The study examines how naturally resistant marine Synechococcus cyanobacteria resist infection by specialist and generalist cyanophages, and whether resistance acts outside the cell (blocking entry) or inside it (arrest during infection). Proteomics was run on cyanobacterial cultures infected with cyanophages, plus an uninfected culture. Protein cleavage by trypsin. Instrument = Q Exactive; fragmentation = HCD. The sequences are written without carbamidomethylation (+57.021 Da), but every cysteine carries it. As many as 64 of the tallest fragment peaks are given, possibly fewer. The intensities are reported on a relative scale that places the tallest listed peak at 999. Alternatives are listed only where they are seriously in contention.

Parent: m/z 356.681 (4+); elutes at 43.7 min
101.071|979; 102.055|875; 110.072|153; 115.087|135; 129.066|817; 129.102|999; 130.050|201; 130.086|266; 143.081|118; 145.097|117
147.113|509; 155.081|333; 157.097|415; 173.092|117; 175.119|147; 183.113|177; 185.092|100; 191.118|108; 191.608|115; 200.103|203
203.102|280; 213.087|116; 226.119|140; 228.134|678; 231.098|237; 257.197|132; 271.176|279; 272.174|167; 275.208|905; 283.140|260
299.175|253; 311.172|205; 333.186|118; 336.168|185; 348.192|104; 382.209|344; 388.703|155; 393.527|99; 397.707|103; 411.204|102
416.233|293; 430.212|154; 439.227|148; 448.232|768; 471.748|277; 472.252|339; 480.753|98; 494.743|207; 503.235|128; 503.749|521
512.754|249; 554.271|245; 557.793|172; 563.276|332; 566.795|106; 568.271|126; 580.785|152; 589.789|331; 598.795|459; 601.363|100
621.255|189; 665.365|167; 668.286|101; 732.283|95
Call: VGAATETEM(ox)KDKK (0.90)
Theoretical neutral mass: 1422.7024 Da; Bond coverage: 9 of 12; Measured neutral mass: 1422.695 Da; Residues whose order the peaks leave open: V1-G2, M9-D11
Peak labels: 101.071 -> int GA-CO, 102.055 -> immonium E, 115.087 -> int AA-CO, 129.066 -> int GA, 129.102 -> a2+, 130.086 -> y1-NH3+, 143.081 -> int AA, 145.097 -> int AT-CO, 147.113 -> y1+, 155.081 -> int AT-H2O, 157.097 -> b2+, 173.092 -> int AT, 200.103 -> int GAA, 203.102 -> int TE-CO, 213.087 -> int TE-H2O, 228.134 -> b3+, 231.098 -> int TE, 257.197 -> y2-H2O+, 271.176 -> a4+, 275.208 -> y2+, 299.175 -> b4+, 333.186 -> y5++, 382.209 -> b5-H2O+, 388.703 -> y6-H2O++, 397.707 -> y6++, 416.233 -> y7-CH4SO++, 439.227 -> y7-H2O++, 448.232 -> y7++, 480.753 -> y8-CH4SO++, 503.749 -> y8-H2O++, 512.754 -> y8++, 554.271 -> y9-H2O++, 563.276 -> y9++, 566.795 -> y10-CH4SO++, 589.789 -> y10-H2O++, 598.795 -> y10++, 601.363 -> y5-CH4SO+, 665.365 -> y5+